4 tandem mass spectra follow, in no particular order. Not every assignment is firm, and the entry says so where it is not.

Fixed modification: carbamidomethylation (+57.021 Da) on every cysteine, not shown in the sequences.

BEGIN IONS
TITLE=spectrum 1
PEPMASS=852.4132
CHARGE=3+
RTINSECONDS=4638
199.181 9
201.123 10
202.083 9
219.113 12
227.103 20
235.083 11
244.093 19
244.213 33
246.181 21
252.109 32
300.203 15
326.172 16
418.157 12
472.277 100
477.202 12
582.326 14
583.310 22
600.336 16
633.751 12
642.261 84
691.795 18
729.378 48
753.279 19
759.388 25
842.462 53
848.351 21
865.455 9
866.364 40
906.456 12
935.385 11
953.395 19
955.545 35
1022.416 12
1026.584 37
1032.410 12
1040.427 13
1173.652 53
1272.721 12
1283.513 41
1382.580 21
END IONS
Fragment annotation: 246.181 -> y(2), 472.277 -> y(4), 600.336 -> y(5), 729.378 -> y(6), 842.462 -> y(7), 955.545 -> y(8), 1026.584 -> y(9), 1173.652 -> y(10), 1272.721 -> y(11), 252.109 -> b(2), 753.279 -> b(7), 866.364 -> b(8), 953.395 -> b(9), 477.202 -> b(9)^2+, 1040.427 -> b(10), 1283.513 -> b(12), 642.261 -> b(12)^2+, 1382.580 -> b(13), 691.795 -> b(13)^2+, 582.326 -> y(5)-H2O, 583.310 -> y(5)-NH3, 235.083 -> b(2)-NH3, 848.351 -> b(8)-H2O, 935.385 -> b(9)-H2O, 1022.416 -> b(10)-H2O, 633.751 -> b(12)-NH3^2+, 201.123 -> SI internal, 202.083 -> SN internal, 219.113 -> FA internal, 227.103 -> PE internal, 244.093 -> NE internal, 326.172 -> PEV internal, 418.157 -> SSNE internal
Suggested sequence: NHPDSDSISSNEVFALLEQPEVK
Match probability: 99%
Protein's organism: Entamoeba histolytica | Precursor neutral mass: 2554.218 Da

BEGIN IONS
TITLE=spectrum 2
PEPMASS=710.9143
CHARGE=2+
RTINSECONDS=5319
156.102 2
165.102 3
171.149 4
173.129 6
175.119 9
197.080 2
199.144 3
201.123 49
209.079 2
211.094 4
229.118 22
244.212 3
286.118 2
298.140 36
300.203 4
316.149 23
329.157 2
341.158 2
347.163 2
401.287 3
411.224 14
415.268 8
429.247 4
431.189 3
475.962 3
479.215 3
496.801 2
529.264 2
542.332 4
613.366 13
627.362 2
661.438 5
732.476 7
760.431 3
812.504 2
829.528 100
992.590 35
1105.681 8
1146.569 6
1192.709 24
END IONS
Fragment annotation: 175.119 -> y(1), 401.287 -> y(3), 661.438 -> y(5), 732.476 -> y(6), 829.528 -> y(7), 415.268 -> y(7)^2+, 992.590 -> y(8), 496.801 -> y(8)^2+, 1105.681 -> y(9), 1192.709 -> y(10), 229.118 -> b(2), 316.149 -> b(3), 812.504 -> y(7)-NH3, 298.140 -> b(3)-H2O, 411.224 -> b(4)-H2O, 201.123 -> a(2), 429.247 -> PAFI internal, 542.332 -> PAFII internal
Suggested sequence: DISLYPAFIIIR
Match probability: 99%
Protein's organism: Entamoeba histolytica | Precursor neutral mass: 1419.814 Da

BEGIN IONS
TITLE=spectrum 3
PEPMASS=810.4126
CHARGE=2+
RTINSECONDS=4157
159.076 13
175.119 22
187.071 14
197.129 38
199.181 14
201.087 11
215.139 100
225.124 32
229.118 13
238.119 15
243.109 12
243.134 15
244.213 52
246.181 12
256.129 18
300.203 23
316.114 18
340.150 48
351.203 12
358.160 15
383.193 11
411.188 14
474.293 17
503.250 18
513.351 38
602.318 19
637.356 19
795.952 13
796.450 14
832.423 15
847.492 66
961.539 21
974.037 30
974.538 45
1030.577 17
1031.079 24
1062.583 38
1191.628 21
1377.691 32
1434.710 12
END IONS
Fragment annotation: 246.181 -> y(2), 474.293 -> y(4), 637.356 -> y(5), 847.492 -> y(7), 961.539 -> y(8), 1062.583 -> y(9), 1191.628 -> y(10), 1377.691 -> y(12), 243.134 -> b(2), 358.160 -> b(3), 225.124 -> b(2)-H2O, 340.150 -> b(3)-H2O, 411.188 -> b(4)-H2O, 215.139 -> a(2), 159.076 -> DA-CO internal, 187.071 -> DA internal, 201.087 -> AE internal, 229.118 -> ID internal, 316.114 -> DAE internal, 503.250 -> PLYE internal, 602.318 -> PLYEV internal
Suggested sequence: EIDAETNPLYEVVK
Match probability: 99%
Protein's organism: Entamoeba histolytica | Precursor neutral mass: 1618.811 Da

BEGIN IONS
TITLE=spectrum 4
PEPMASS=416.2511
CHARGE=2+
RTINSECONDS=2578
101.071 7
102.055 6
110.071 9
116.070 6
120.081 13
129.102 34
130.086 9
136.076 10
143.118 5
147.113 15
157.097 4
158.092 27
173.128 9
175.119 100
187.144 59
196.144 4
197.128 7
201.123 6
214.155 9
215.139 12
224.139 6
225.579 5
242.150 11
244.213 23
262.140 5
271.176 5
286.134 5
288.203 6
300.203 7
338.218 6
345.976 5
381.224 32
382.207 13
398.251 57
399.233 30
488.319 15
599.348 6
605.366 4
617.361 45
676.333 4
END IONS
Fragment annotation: 175.119 -> y(1), 288.203 -> y(2), 488.319 -> y(4), 617.361 -> y(5), 215.139 -> b(2), 158.092 -> y(1)-NH3, 271.176 -> y(2)-NH3, 599.348 -> y(5)-H2O, 197.128 -> b(2)-H2O, 187.144 -> a(2), 173.128 -> SI-CO internal, 201.123 -> SI internal, 102.055 -> imm E
Suggested sequence: TLESILR
Match probability: 65%
Could also be: TLETIVR, probability 10%
Different peptides fit this precursor.
Precursor neutral mass: 830.488 Da

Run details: Species sampled: Entamoeba histolytica HM-1:IMSS. The digestion used trypsin. Recorded on Orbitrap Fusion Lumos.